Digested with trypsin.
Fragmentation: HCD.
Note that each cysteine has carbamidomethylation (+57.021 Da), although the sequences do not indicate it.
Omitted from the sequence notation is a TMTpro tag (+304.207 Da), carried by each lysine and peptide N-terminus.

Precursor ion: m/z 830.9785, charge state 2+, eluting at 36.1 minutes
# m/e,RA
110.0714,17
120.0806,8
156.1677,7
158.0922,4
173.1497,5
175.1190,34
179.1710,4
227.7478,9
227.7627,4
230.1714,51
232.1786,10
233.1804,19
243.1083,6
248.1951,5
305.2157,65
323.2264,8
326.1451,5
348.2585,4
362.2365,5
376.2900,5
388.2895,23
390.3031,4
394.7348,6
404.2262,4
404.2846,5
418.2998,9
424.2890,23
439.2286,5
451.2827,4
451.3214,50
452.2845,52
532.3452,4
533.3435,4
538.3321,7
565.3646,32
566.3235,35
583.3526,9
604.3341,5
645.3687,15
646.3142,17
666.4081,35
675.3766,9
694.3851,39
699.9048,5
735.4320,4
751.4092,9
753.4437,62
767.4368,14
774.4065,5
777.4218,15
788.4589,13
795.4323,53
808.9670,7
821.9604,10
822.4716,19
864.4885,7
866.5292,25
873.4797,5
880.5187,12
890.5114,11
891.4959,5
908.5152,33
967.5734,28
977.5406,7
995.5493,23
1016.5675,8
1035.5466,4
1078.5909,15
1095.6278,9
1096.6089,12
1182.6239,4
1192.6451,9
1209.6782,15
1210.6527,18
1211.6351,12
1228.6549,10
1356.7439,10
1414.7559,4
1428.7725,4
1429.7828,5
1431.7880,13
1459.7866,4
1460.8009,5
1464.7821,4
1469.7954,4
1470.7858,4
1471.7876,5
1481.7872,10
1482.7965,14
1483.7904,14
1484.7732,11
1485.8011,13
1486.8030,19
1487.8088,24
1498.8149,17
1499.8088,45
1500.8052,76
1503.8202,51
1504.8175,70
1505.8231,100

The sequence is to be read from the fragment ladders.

The precursor ion at m/z 830.9785 carries charge 2+, so its neutral mass is 1659.942 Da.

y series | from C-terminus | start H2O + H+ (19.018):
y1 451.3214: +432.3036 = K(+304.21)
y2 565.3646: +114.0432 = N
y3 666.4081: +101.0435 = T
y4 753.4437: +87.0356 = S
y5 866.5292: +113.0855 = L/I
y6 967.5734: +101.0442 = T
y7 1095.6278: +128.0544 = Q
y8 1209.6782: +114.0504 = N
Delta mass, final y ion to intact peptide (MH+): 451.27 = F with the terminal +304.21

b series read N-terminus first; origin at a proton (1.007):
b1 452.2845: +451.2772 = F with the terminal +304.21
b2 566.3235: +114.0390 = N
b3 694.3851: +128.0616 = Q
b4 795.4323: +101.0472 = T
b5 908.5152: +113.0829 = L/I
b6 995.5493: +87.0341 = S
b7 1096.6089: +101.0596 = T
b8 1210.6527: +114.0438 = N
Mass difference, last b ion to MH+ minus H2O: 432.29 = K(+304.21)

The spectrum is assigned to FNQTLSTNK, calculated mass 1659.944 Da. The ladders do not distinguish L from I.

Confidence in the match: almost certain
Fragment annotation:
120.0806: F immonium
305.2157: whole tag
424.2890: a1
451.3214: y1
452.2845: b1
538.3321: a2
565.3646: y2
566.3235: b2
666.4081: y3
694.3851: b3
735.4320: y4-H2O
753.4437: y4
767.4368: a4
777.4218: b4-H2O
795.4323: b4
822.4716: p-NH3++
866.5292: y5
880.5187: a5
890.5114: b5-H2O
891.4959: b5-NH3
908.5152: b5
967.5734: y6
977.5406: b6-H2O
995.5493: b6
1078.5909: b7-H2O
1095.6278: y7
1096.6089: b7
1192.6451: b8-H2O
1209.6782: y8
1210.6527: b8